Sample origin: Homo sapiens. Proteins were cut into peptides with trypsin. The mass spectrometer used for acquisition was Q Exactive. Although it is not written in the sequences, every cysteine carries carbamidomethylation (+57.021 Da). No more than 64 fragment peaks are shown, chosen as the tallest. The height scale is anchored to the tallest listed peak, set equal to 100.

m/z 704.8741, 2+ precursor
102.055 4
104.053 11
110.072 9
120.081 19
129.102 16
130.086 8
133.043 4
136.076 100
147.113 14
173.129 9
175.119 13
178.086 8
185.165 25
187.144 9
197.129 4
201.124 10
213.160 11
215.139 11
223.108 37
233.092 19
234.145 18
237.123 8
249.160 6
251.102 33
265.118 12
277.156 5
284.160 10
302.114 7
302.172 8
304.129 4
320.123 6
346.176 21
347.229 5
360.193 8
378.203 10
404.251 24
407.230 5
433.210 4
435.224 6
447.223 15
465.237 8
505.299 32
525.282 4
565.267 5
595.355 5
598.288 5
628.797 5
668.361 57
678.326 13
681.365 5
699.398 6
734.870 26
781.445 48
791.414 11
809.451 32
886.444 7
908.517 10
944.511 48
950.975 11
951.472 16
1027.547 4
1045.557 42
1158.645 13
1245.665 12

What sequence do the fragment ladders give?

Neutral precursor mass: 1407.734 Da, from m/z 704.8741 at charge 2+.

With water plus a proton (19.018) as the starting point, the y ladder from the C-terminus reads:
y1 147.113: +128.095 = K
y2 234.145: +87.032 = S
y3 347.229: +113.084 = L/I
y4 404.251: +57.022 = G
y5 505.299: +101.048 = T
y6 668.361: +163.062 = Y
y7 781.445: +113.084 = L/I
y8 944.511: +163.066 = Y
y9 1045.557: +101.046 = T
y10 1158.645: +113.088 = L/I
y11 1245.665: +87.020 = S
Whole peptide (MH+) minus the last y ion: 163.08 = Y

The b series is read from the N-terminus and starts from a proton (1.007):
b2 251.102: +250.095 = maybe S + Y; order not shown
b4 465.237: +214.135 = maybe L/I + T; order not shown

The peptide comes out as YSLTYIYTGLSK, calculated mass 1407.729 Da. These steps cannot tell L from I.

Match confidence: 99%
Ions assigned:
m/z 136.076: immonium Y
m/z 668.361: y6
m/z 944.511: y8
m/z 781.445: y7
m/z 1045.557: y9
m/z 223.108: a2
m/z 251.102: b2
m/z 505.299: y5
m/z 404.251: y4
m/z 346.176: b3-H2O
m/z 233.092: b2-H2O
m/z 234.145: y2
m/z 129.102: y1-H2O
m/z 447.223: b4-H2O
m/z 147.113: y1
m/z 1158.645: y10
m/z 265.118: int(TY)
m/z 1245.665: y11
m/z 215.139: int(LT)
m/z 378.203: int(LTY)
m/z 201.124: int(SL)
m/z 284.160: int(SLT-H2O)
m/z 173.129: int(SL-CO)
m/z 187.144: int(LT-CO)
m/z 465.237: b4
m/z 130.086: y1-NH3
m/z 237.123: int(TY-CO)
m/z 302.172: int(SLT)
m/z 360.193: int(LTY-H2O)
m/z 435.224: int(IYTG)
m/z 249.160: int(YI-CO)
m/z 347.229: y3
m/z 277.156: int(YI)
m/z 197.129: int(LT-H2O)
m/z 1027.547: y9-H2O